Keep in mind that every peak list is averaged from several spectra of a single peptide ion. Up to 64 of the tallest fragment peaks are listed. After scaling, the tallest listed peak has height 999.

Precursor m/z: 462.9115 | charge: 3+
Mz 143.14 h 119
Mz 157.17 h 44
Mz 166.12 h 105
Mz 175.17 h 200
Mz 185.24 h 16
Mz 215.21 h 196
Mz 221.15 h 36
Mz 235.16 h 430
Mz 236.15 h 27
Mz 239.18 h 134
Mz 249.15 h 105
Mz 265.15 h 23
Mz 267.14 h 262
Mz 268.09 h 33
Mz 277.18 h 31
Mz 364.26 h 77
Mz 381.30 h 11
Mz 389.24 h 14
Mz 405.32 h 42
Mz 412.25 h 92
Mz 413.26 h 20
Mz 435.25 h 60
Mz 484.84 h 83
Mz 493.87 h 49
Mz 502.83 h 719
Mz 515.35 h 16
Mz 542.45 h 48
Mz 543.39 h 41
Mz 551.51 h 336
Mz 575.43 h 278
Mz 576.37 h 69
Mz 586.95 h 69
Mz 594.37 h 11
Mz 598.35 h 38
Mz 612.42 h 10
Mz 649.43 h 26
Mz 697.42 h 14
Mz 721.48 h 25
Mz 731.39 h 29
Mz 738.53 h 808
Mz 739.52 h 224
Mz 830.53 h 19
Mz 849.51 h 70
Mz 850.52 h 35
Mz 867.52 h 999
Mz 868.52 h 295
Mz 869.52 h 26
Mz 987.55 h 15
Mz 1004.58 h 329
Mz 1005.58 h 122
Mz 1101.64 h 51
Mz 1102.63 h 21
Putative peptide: TLAPHEYIGMVR (prob. 95%)
Molecular formula: C62H99N17O17S
Calculated mass: 1385.7126 Da
Matched intensity: 72%
Order taken from the database: T1-L2, I8-G9, M10-V11
Fragment assignments:
mz,ion
175.17,y1
405.32,y3
575.43,y5
738.53,y6
867.52,y7
1004.58,y8
502.83,y8(2+)
1101.64,y9
551.51,y9(2+)
586.95,y10(2+)
215.21,b2
649.43,b6
157.17,y1-H2O
721.48,y6-NH3
849.51,y7-H2O
493.87,y8-H2O(2+)
542.45,y9-H2O(2+)
576.37,y5 M+1
739.52,y6 M+1
868.52,y7 M+1
1005.58,y8 M+1
1102.63,y9 M+1

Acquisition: The analysed material came from Zea mays. Fragmented using HCD. Fragments were measured at unit resolution, so match them within 0.5 m/z.